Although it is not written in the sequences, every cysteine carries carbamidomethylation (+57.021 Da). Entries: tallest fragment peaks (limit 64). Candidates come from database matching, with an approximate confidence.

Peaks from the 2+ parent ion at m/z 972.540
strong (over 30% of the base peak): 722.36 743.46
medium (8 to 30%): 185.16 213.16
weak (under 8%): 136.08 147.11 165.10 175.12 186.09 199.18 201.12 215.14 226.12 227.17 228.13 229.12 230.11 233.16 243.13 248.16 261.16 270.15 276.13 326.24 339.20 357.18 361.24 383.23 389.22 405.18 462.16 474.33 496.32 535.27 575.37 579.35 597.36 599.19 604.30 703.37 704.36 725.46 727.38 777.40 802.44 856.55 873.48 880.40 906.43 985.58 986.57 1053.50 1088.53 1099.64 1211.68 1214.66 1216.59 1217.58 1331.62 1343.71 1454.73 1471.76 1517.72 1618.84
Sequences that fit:
1. VLIFQEDNEIPATLLTK: 99%
Modifications: none; Formula: C89H146N20O28; Share of listed intensity explained: 43%; Cleavages seen: 14 of 16; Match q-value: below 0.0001; Organism: Danio rerio; Order not shown by the fragments: V1-L2, P11-A12
Peak labels: {"y1": 147.11, "a2": 185.16, "b2": 213.16, "y2": 248.16, "internal-PAT": 270.15, "b3": 326.24, "internal-NEI": 357.18, "y3": 361.24, "internal-IPAT": 383.23, "internal-IFQ": 389.22, "internal-FQE": 405.18, "y4": 474.33, "internal-PATLL": 496.32, "y5": 575.37, "internal-PATLLT": 597.36, "y7-H2O": 725.46, "y13-H2O++": 727.38, "y7": 743.46, "y8": 856.55, "y9": 985.58, "b9": 1088.53, "y10": 1099.64, "y11": 1214.66, "y12": 1343.71, "y13-NH3": 1454.73, "y13": 1471.76, "y14": 1618.84}

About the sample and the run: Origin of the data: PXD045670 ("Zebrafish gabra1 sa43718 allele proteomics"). Taxonomy: Danio rerio. TCA precipitation, PreOmics iST tryptic digestion, C18 nanoLC (180 min gradient), Q Exactive Plus DDA top10 positive mode, label-free spectral counts. The sample: material: whole brain homogenate. Digestion: trypsin.